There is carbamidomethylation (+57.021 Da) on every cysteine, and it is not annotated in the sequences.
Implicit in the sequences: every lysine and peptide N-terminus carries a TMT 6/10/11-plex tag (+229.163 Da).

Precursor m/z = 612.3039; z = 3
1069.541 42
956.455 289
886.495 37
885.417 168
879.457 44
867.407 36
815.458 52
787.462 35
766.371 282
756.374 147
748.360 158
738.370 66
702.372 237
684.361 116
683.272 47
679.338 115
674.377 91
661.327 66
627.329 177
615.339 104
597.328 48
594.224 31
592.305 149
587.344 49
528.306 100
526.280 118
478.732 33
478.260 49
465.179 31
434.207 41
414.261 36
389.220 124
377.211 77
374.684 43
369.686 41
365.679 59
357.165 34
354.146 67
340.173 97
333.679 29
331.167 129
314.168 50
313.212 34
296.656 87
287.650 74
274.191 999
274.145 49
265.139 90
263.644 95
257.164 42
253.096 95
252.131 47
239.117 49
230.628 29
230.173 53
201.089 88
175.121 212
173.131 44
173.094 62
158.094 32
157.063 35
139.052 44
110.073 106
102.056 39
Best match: M(ox)TNSSIAEETHDVR
Confidence: 99%
Chemical formula: C71[13C]4H124N21[15N]O29S
Calculated mass: 1833.8730 Da
Precursor error: +9.2 ppm
Share of listed intensity explained: 78%
Protein: ATP synthase gamma chain (atpG, B8FZ35)
Protein positions: 98-111
Species: Desulfitobacterium hafniense
Measured neutral mass: 1833.890 Da
Peaks accounted for:
102.056	Imm-E
110.073	Imm-H
158.094	y1-NH3
173.094	int(AE-CO)
175.121	y1
201.089	int(AE)
230.173	tag ion
239.117	int(TH)
253.096	int(HD)
257.164	y2-NH3
263.644	y4^2
274.191	y2
314.168	y5^2
354.146	int(THD)
369.686	y6-H2O^2
377.211	b1
389.220	y3
414.261	b2-CH4SO
434.207	y7-H2O^2
478.260	b2
478.732	y8^2
526.280	y4
528.306	b3-CH4SO
592.305	b3
615.339	b4-CH4SO
627.329	y5
661.327	b4-H2O
679.338	b4
702.372	b5-CH4SO
738.370	y6-H2O
748.360	b5-H2O
756.374	y6
766.371	b5
815.458	b6-CH4SO
867.407	y7-H2O
879.457	b6
885.417	y7
886.495	b7-CH4SO
956.455	y8
1069.541	y9

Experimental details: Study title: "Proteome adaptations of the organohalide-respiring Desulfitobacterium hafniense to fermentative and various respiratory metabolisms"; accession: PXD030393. Source species: Desulfitobacterium hafniense DCB-2. Proteolysis: trypsin. The peptide ions were fragmented by HCD; the mass spectrometer was Orbitrap Fusion Lumos.